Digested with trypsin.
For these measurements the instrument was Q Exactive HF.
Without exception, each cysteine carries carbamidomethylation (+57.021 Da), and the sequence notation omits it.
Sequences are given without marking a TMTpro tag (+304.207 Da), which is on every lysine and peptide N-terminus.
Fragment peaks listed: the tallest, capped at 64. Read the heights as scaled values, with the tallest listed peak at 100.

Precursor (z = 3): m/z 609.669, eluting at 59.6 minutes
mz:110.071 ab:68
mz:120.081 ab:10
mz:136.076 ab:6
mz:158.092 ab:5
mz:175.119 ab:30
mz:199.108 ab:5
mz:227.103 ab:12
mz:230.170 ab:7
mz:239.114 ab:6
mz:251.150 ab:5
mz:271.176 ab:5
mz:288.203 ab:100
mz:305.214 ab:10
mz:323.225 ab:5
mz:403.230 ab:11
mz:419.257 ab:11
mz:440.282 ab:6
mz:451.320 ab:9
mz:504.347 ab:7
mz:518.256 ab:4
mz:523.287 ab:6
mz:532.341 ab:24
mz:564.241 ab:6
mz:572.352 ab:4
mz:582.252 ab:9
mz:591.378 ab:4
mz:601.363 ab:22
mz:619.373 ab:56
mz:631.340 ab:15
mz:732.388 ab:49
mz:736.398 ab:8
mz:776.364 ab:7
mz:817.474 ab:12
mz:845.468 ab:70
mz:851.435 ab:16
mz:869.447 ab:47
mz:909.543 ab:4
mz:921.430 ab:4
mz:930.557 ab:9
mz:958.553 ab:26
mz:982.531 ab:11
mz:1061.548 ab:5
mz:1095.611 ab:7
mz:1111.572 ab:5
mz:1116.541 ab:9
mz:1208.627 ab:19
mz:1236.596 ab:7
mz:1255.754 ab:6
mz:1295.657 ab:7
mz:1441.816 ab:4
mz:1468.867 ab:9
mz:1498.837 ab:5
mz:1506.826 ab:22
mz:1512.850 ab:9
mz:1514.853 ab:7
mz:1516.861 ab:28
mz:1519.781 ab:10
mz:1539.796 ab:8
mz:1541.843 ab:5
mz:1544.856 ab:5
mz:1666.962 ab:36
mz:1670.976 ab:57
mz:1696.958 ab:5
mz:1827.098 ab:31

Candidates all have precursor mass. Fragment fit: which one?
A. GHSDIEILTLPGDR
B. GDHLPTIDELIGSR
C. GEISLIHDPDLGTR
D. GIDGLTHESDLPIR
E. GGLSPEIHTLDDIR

GGLSPEIHTLDDIR, labeled E. In terms of matched b and y ions, the counts are 1 for A, 1 for B, 1 for C, 3 for D and 18 for E.

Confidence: 99%
Peak annotations: 110.071: imm H, 158.092: y1-NH3, 175.119: y1, 199.108: int. PE-CO, 227.103: int. PE, 239.114: int. HT, 251.150: int. IH, 271.176: y2-NH3, 288.203: y2, 305.214: cleaved tag, 403.230: y3, 419.257: b2, 504.347: a3, 518.256: y4, 532.341: b3, 591.378: a4, 601.363: b4-H2O, 619.373: b4, 631.340: y5, 732.388: y6, 817.474: a6, 845.468: b6, 851.435: y7-H2O, 869.447: y7, 930.557: a7, 958.553: b7, 982.531: y8, 1095.611: b8, 1111.572: y9, 1208.627: y10, 1295.657: y11, 1539.796: b12